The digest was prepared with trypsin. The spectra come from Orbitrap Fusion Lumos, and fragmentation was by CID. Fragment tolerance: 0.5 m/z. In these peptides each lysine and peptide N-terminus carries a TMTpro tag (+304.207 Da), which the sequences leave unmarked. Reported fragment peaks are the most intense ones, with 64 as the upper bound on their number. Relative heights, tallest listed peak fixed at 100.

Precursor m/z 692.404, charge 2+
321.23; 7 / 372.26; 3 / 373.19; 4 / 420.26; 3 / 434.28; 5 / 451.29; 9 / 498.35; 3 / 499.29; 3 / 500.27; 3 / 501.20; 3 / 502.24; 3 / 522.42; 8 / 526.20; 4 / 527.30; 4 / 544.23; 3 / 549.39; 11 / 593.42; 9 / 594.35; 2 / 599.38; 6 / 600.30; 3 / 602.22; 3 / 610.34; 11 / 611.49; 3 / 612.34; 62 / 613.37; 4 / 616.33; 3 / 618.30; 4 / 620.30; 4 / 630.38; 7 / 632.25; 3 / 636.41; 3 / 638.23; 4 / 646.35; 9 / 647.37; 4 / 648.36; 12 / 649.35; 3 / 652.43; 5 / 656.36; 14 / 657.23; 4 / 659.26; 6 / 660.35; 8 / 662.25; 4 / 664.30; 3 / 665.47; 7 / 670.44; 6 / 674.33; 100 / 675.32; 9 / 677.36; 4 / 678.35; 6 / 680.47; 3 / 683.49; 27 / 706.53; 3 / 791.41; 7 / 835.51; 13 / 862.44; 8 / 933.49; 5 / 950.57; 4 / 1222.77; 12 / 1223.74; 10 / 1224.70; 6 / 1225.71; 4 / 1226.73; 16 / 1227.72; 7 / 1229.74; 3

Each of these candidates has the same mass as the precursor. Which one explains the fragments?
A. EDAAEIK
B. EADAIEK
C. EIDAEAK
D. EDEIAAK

D, EDEIAAK. b and y ions matched: 7 for A, 5 for B, 7 for C and 12 for D.

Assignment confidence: confident
Assignments: 683.49 parent-H2O++; 835.51 y5; 549.39 b2; 593.42 y3; 451.29 y1; 660.35 b3-H2O; 522.42 y2; 862.44 b5; 791.41 b4; 678.35 b3; 950.57 y6; 706.53 y4; 594.35 y3 iso1